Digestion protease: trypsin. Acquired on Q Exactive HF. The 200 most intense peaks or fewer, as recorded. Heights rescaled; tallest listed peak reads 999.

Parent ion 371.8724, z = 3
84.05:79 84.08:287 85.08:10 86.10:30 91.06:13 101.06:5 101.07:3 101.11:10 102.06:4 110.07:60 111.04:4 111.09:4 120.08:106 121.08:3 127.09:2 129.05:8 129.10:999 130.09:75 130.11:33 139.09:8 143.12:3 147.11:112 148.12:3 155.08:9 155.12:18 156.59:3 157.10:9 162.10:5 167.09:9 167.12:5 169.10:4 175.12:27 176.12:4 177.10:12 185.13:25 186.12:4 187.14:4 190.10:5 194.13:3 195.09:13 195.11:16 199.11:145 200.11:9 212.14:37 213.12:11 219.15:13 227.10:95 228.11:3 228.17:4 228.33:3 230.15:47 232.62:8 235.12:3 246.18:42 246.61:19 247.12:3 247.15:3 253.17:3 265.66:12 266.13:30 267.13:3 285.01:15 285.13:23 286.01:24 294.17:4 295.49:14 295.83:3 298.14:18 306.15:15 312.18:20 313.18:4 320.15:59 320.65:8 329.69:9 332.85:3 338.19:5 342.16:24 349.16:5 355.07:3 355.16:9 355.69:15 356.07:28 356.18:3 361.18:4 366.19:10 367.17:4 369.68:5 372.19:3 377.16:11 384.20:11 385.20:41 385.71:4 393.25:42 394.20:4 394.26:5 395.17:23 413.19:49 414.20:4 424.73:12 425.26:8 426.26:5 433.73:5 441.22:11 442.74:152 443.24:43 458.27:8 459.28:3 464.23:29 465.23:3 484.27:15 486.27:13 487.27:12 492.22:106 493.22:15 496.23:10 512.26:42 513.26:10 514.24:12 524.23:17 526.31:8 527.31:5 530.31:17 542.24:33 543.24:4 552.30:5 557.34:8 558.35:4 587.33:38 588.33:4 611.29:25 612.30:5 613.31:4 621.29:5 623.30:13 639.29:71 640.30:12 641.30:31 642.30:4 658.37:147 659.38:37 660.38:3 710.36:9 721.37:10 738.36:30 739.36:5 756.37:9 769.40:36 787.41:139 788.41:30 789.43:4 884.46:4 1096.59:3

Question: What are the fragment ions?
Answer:
| m/z | ion |
|---|---|
| 84.05 | Imm-E-18 |
| 84.08 | Imm-K-17 |
| 85.08 | Imm-K-17 isotope |
| 101.11 | Imm-K |
| 102.06 | Imm-E |
| 110.07 | Imm-H |
| 120.08 | Imm-F |
| 121.08 | Imm-F isotope |
| 129.10 | y1-18 |
| 130.09 | y1-17 |
| 130.11 | y1-18 isotope |
| 147.11 | y1 |
| 148.12 | y1 isotope |
| 212.14 | b2-18 |
| 213.12 | b2-17 |
| 228.17 | y2-18 |
| 230.15 | b2 |
| 246.18 | y2 |
| 265.66 | y4(2+) |
| 266.13 | internal AGH |
| 267.13 | internal AGH isotope |
| 294.17 | y5(2+) |
| 295.49 | y8(3+) |
| 295.83 | y8(3+) isotope |
| 298.14 | internal PEA |
| 329.69 | y6(2+) |
| 338.19 | y9(3+) |
| 342.16 | internal GHF |
| 355.16 | internal PEAG |
| 361.18 | b7(2+) |
| 366.19 | prec-17(3+) |
| 384.20 | internal HFV |
| 385.20 | y7-18(2+) |
| 393.25 | y3 |
| 394.20 | y7(2+) |
| 394.26 | y3 isotope |
| 395.17 | internal EAGH |
| 413.19 | internal AGHF |
| 414.20 | internal AGHF isotope |
| 433.73 | y8-18(2+) |
| 441.22 | internal GHFV |
| 442.74 | y8(2+) |
| 443.24 | y8(2+) isotope |
| 492.22 | internal PEAGH |
| 493.22 | internal PEAGH isotope |
| 530.31 | y4 |
| 587.33 | y5 |
| 588.33 | y5 isotope |
| 639.29 | internal PEAGHF |
| 640.30 | internal PEAGHF isotope |
| 658.37 | y6 |
| 659.38 | y6 isotope |
| 660.38 | y6 2nd isotope |
| 721.37 | b7 |
| 769.40 | y7-18 |
| 787.41 | y7 |
| 788.41 | y7 isotope |
| 884.46 | y8 |

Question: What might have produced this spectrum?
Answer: TKPEAGHFVK
Posterior probability: 99%